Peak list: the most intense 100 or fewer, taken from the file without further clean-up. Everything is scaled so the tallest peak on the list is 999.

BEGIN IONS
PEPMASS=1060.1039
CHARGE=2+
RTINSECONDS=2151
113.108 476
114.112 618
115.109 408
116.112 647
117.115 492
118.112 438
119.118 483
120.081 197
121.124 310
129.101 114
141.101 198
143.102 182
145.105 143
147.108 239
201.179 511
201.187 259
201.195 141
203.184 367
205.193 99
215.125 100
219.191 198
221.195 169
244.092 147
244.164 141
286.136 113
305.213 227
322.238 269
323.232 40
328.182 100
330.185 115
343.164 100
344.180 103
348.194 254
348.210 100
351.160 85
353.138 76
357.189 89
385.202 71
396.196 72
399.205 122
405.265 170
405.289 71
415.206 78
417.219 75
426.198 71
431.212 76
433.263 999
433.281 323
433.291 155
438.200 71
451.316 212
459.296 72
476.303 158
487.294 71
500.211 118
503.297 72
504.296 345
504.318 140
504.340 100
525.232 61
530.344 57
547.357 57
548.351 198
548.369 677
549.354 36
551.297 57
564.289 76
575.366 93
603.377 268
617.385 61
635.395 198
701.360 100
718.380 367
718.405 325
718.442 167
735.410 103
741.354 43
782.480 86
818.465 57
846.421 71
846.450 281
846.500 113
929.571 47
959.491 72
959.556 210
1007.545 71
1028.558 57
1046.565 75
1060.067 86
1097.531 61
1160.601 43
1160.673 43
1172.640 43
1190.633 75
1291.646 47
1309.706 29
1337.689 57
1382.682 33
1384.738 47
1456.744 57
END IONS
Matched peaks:
113.108,reporter ion
114.112,reporter ion
115.109,reporter ion
116.112,reporter ion
117.115,reporter ion
118.112,reporter ion
119.118,reporter ion
286.136,int. AVD
305.213,intact tag
433.263,b1+
451.316,y1+
476.303,a2+
504.318,b2+
548.369,y2+
603.377,b3+
617.385,y3-H2O+
635.395,y3+
701.360,b4-NH3+
718.405,b4+
782.480,y4+
818.465,a5+
846.450,b5+
959.556,b6+
1028.558,b7-H2O+
1046.565,b7+
1160.601,y8+
1172.640,b9-H2O+
1190.633,b9+
1309.706,a10+
1337.689,b10+
1384.738,y10-NH3+
Candidate sequences:
1. [+304.2054]-QAVDQISSGFFSPK[+304.2054], probability 99%
Modified residues: an iTRAQ 8-plex tag on the N-terminus and an iTRAQ 8-plex tag on K14
Chemical formula: C82[13C]14H151N23[15N]2O28
Error: +17.1 ppm
Backbone bonds with an ion: 12 of 13
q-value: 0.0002
Residues the ladder does not order: S8-G9

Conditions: Taxon: Rattus norvegicus. Sample conditions: strain: Sprague-Dawley; material: whole brain tissue; time: 24 h after surgery; mixed groups: cecal ligation and puncture sepsis and sham surgery. Digestion of the proteins employed trypsin. Instrument for these spectra: TripleTOF 5600.